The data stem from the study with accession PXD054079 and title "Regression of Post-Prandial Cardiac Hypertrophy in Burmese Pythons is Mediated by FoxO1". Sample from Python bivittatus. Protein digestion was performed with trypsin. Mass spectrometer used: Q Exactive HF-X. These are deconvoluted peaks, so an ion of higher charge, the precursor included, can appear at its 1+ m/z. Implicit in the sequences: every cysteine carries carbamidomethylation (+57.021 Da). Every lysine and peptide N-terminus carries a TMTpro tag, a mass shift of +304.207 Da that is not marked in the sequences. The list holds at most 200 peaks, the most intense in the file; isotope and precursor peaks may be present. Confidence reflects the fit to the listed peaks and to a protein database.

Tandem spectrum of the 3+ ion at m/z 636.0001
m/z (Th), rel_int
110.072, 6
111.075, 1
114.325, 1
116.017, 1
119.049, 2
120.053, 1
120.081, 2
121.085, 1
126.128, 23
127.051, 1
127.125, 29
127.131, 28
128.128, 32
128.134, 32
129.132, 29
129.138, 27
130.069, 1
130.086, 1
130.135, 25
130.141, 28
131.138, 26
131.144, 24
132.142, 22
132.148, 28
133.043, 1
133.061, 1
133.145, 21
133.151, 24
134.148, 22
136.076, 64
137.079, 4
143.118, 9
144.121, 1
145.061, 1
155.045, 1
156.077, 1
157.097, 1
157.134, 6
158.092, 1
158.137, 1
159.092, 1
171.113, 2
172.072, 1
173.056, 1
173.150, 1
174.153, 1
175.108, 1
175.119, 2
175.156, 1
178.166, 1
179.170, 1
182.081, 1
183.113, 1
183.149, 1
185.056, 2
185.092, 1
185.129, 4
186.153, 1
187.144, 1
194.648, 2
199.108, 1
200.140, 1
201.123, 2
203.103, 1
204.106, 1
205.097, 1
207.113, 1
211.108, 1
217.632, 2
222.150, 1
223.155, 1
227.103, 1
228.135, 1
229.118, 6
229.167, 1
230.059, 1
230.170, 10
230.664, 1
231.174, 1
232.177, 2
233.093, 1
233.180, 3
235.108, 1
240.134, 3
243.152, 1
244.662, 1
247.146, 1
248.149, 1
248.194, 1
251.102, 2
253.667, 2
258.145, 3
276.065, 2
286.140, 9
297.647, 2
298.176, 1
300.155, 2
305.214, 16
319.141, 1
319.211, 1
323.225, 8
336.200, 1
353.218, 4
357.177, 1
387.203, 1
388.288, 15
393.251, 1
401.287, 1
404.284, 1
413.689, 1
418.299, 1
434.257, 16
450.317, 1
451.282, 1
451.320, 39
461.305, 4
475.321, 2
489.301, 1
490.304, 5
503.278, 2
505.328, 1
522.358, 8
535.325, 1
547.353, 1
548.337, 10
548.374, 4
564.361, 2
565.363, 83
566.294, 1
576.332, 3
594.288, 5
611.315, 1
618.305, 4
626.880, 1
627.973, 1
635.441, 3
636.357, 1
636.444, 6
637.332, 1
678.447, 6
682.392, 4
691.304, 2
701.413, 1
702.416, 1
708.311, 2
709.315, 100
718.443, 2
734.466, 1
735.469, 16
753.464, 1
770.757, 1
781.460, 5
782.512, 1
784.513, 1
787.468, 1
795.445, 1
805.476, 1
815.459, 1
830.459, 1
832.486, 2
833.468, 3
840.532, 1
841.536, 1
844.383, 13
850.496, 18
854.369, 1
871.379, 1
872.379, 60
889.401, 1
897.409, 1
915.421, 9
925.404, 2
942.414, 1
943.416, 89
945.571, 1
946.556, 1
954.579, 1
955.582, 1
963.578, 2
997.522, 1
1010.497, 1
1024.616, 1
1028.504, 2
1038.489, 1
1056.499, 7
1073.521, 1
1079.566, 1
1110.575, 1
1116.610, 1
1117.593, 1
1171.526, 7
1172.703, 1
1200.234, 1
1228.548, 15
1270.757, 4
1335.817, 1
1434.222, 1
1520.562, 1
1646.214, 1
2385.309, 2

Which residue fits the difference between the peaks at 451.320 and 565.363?
Gap 114.043: asparagine (N), residue mass 114.043.

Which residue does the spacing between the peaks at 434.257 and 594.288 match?
The gap amounts to 160.031; the matching residue is cysteine (C) with carbamidomethylation at residue mass 160.031.

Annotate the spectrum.
451.320	y1
565.363	y2
678.447	y3
735.469	y4
850.496	y5
963.578	y6
434.257	b1
594.288	b2
709.315	b3
872.379	b4
943.416	b5
1056.499	b6
1171.526	b7
1228.548	b8
547.353	y2-18
548.337	y2-17
718.443	y4-17
832.486	y5-18
833.468	y5-17
945.571	y6-18
946.556	y6-17
691.304	b3-18
854.369	b4-18
925.404	b5-18
1038.489	b6-18
566.294	a2
844.383	a4
915.421	a5
1028.504	a6
143.118	internal GI-28
145.061	internal DG-28
157.134	internal AI-28
171.113	internal GI
173.056	internal DG
185.129	internal AI
200.140	internal IN-28
201.123	internal ID-28
207.113	internal YA-28
228.135	internal IN
229.118	internal ID
235.108	internal YA
276.065	internal CD
286.140	internal IDG
300.155	internal AID
357.177	internal AIDG
133.043	Imm-C(cam)
136.076	Imm-Y
305.214	whole tag
126.128	tag reporter
127.125	tag reporter
127.131	tag reporter
128.128	tag reporter
128.134	tag reporter
129.132	tag reporter
129.138	tag reporter
130.135	tag reporter
130.141	tag reporter
131.138	tag reporter
131.144	tag reporter
132.142	tag reporter
132.148	tag reporter
133.145	tag reporter
133.151	tag reporter
134.148	tag reporter
137.079	Imm-Y iso1
144.121	internal GI-28 iso1
158.137	internal AI-28 iso1

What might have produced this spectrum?
ECDYAIDGINK (prob. 0.99)

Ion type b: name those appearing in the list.
b1, b2, b3, b4, b5, b6, b7 and b8.

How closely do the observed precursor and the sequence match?
theoretical_mz=636.0006; error=-0.8 ppm.

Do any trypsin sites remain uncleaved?
It has none.